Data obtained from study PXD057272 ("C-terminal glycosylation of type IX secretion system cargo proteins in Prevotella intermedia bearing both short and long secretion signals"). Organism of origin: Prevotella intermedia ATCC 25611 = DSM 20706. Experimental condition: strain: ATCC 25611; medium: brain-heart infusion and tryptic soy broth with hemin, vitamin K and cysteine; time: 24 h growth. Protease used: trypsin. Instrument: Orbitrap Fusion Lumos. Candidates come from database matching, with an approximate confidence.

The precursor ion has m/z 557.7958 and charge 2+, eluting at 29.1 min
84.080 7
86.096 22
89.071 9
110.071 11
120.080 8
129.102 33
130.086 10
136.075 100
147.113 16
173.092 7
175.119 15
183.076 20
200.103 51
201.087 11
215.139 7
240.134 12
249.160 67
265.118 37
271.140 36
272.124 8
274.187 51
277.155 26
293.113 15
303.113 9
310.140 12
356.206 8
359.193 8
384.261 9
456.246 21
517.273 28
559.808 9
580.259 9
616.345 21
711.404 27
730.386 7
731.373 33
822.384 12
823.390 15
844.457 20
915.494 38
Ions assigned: [(200.10, "b2+"), (274.19, "y2+"), (915.49, "y9+"), (271.14, "b3+"), (731.37, "y7+"), (517.27, "y5+"), (86.10, "immonium L/I"), (616.35, "y6+"), (844.46, "y8+"), (183.08, "b2-NH3+"), (823.39, "b9-H2O+"), (175.12, "y1+"), (272.12, "int(N(deam)VG)")]
Possible peptides:
#1 AQAIN(deam)VGADVR	0.98
Mods: deamidation on N5
Monoisotopic mass: 1113.5778 Da
Precursor mass error: -0.7 ppm
Explained intensity: 41%
Bond coverage: 7 of 10
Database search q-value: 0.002
Residues the ladder does not order: A1-Q2, G7-D9